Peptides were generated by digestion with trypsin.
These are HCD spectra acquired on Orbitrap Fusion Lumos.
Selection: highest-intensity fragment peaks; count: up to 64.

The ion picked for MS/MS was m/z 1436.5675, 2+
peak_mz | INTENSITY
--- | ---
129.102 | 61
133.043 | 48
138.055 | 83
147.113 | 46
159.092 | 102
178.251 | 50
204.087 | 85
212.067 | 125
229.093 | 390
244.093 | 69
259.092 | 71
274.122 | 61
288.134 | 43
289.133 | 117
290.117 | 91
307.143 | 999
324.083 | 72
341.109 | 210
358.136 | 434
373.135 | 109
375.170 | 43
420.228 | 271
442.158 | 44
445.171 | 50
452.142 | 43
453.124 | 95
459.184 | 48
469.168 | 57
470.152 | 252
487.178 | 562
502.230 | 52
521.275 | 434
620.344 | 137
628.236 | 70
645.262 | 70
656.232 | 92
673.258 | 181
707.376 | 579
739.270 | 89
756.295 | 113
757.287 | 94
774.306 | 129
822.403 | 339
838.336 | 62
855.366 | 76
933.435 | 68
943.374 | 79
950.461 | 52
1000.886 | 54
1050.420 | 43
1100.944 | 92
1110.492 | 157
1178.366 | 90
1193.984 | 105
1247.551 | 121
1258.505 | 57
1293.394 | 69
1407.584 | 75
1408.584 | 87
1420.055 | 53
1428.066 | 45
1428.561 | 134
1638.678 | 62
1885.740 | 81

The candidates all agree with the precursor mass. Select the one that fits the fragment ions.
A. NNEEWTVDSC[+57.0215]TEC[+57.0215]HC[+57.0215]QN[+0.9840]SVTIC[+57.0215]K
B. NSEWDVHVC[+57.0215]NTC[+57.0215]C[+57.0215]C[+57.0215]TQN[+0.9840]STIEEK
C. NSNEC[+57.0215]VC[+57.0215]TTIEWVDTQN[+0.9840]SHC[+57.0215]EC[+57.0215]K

The answer is A. Count the b and y ions that match: 16 for A, 1 for B and 3 for C.

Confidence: 0.99
Fragment annotation:
  129.102 y1-18
  133.043 immonium C(cam)
  147.113 y1
  159.092 immonium W
  212.067 b2-17
  229.093 b2
  244.093 int. NE
  259.092 int. EE
  274.122 int. IC[+57.0215]
  288.134 int. WT
  289.133 y2-18
  290.117 y2-17
  307.143 y2
  341.109 b3-17
  358.136 b3
  373.135 int. NEE
  375.170 int. TIC[+57.0215]
  420.228 y3
  445.171 int. EEW
  459.184 a4
  469.168 b4-18
  470.152 b4-17
  487.178 b4
  502.230 int. WTVD
  521.275 y4
  620.344 y5
  645.262 a5
  656.232 b5-17
  673.258 b5
  707.376 y6
  756.295 b6-18
  774.306 b6
  822.403 y7
  855.366 b7-18
  933.435 y8-17
  950.461 y8
  1110.492 y9
  1247.551 y10
  1407.584 y11
  1408.584 y11 iso1
  1428.066 precursor-17(2+)
  1428.561 precursor-17(2+) iso1